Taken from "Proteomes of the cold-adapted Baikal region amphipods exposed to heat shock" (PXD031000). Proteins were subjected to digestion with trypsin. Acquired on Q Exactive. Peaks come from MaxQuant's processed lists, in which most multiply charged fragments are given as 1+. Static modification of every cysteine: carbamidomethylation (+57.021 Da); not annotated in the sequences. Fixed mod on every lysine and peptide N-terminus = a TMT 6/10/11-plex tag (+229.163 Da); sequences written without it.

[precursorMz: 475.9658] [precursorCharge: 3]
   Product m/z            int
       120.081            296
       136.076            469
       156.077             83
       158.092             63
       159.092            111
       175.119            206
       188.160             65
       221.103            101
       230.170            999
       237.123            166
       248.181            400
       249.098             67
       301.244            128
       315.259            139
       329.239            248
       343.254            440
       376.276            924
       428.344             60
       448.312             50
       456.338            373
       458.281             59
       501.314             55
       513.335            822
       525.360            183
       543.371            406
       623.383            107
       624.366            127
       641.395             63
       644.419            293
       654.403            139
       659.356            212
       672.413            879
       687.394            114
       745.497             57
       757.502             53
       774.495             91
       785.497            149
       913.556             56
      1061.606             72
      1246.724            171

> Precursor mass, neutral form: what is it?
Mass (neutral) 1424.876 Da, computed as (m/z − 1.00728) × 3.

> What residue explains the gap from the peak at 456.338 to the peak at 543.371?
The gap amounts to 87.033; the matching residue is serine (S) at residue mass 87.032.

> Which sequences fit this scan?
LISELQHK, 99%

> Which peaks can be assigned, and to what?
376.276 y1
513.335 y2
641.395 y3
343.254 b1
456.338 b2
543.371 b3
672.413 b4
785.497 b5
913.556 b6
623.383 y3-H2O
624.366 y3-NH3
525.360 b3-H2O
654.403 b4-H2O
315.259 a1
428.344 a2
644.419 a4
757.502 a5
230.170 intact tag

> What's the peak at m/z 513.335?
The signal at m/z 513.335 is annotated y2: the last 2 residues (HK), charge 1+.

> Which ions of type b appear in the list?
b1, b2, b3, b4, b5 and b6.